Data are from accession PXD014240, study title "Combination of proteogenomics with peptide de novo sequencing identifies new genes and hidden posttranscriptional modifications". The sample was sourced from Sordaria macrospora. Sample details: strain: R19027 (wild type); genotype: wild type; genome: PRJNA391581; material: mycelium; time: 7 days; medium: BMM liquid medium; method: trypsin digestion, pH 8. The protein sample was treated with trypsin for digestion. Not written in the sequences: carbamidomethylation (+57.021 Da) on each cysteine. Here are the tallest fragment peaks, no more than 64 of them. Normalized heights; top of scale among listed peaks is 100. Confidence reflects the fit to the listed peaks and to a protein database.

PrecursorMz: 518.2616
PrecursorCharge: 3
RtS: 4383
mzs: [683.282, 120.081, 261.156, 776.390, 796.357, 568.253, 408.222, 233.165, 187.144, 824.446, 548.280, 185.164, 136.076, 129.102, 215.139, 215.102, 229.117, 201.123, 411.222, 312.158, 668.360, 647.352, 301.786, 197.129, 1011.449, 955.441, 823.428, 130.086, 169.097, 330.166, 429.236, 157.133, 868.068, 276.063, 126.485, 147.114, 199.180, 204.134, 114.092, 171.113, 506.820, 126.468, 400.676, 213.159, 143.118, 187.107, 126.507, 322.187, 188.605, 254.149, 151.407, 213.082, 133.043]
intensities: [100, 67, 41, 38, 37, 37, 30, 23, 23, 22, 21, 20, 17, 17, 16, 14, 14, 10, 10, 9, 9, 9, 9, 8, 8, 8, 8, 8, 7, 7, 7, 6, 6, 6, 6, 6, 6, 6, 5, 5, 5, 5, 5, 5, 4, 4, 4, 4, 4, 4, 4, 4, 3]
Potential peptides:
1) VDLTIGSALDCFGGK (prob. 0.99)
PTMs: only the fixed ones; Elemental formula: C67H109N17O23S; Monoisotopic mass: 1551.7603 Da; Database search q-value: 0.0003; Protein match: Phosphoribosylformimino-5-aminoimidazole carboxamide ribotide isomerase (SMACR_02273, A0A8S8ZFS5); Position in protein: 80-94; Species: Sordaria macrospora
Peak annotations:
y6 683.282
immonium F 120.081
y3 261.156
y7 796.357
y5 568.253
y4 408.222
int. LT-CO 187.144
y1-H2O 129.102
int. LT 215.139
b2 215.102
int. DL 229.117
int. DL-CO 201.123
b4-H2O 411.222
b7-H2O 668.360
int. LT-H2O 197.129
y10 1011.449
y1-NH3 130.086
int. DLT 330.166
b4 429.236
int. DC 276.063
y1 147.114
y2 204.134
int. IG 171.113
int. IG-CO 143.118
a2 187.107
immonium C(cam) 133.043